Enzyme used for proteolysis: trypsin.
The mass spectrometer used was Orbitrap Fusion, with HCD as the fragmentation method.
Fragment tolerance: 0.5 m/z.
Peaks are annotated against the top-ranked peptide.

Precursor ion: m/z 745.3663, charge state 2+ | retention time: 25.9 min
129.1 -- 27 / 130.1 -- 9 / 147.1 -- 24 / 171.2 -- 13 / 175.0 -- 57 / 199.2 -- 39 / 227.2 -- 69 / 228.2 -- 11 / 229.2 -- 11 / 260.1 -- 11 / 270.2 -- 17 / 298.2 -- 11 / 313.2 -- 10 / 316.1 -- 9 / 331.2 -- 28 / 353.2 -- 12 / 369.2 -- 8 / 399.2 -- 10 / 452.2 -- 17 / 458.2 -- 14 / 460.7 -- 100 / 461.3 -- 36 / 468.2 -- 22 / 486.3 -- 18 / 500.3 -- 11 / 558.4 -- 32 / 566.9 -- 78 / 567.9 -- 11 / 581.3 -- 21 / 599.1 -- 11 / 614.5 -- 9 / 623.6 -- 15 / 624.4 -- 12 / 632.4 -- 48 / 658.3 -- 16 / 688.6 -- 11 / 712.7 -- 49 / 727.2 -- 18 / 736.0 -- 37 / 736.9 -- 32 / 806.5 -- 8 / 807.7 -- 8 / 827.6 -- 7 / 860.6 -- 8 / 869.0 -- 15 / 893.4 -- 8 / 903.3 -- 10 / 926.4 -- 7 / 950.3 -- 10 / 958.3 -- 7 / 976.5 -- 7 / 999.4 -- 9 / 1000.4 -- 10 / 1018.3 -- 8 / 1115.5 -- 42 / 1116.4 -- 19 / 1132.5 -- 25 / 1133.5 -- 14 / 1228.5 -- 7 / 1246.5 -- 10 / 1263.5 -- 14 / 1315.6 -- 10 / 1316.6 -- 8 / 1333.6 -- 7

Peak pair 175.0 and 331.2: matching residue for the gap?
Subtraction gives 156.2, which matches the residue mass of arginine (R) (156.1).

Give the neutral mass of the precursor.
Taking the proton mass 1.00728 off the m/z and then multiplying by 2 gives 1488.718 Da.

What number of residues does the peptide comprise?
The peptide has 12 residues.

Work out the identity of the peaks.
[(175.0, "y1 +R"), (331.2, "y2 +R"), (806.5, "y6"), (460.7, "y7++ +N"), (1132.5, "y9 +PD"), (566.9, "y9++"), (1263.5, "y10 +M"), (632.4, "y10++"), (227.2, "b2 +LL"), (1315.6, "b11"), (313.2, "y2-H2O"), (1018.3, "y8-NH3"), (1115.5, "y9-NH3"), (199.2, "a2"), (658.3, "y5-NH3 or b11++"), (736.0, "p-H2O++"), (1116.4, "y9-NH3 iso1"), (1133.5, "y9 iso1"), (1316.6, "b11 iso1")]

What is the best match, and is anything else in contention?
1. LLMPDNMSQERR 0.99

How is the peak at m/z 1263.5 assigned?
It is y10 at m/z 1263.5: the last 10 residues (MPDNMSQERR), charge 1+.

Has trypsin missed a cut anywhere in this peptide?
1 found, after R11.